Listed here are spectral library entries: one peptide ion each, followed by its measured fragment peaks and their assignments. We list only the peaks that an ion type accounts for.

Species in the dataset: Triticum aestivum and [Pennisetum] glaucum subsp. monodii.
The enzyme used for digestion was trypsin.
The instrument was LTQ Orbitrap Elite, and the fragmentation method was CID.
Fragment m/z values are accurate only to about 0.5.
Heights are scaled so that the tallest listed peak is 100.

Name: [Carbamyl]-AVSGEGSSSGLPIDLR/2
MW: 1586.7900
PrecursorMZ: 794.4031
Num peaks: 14
288.19 7 y2
403.41 5 y3
487.38 3 b5
544.49 2 b6
613.44 100 y5
726.48 5 y6
844.58 10 b10-H2O
862.55 5 b10
957.68 8 y9
975.50 58 b11
976.52 8 b11+i
1185.73 6 b13
1413.87 3 b15
1414.70 2 b15+i
Confidence in the match: 0.90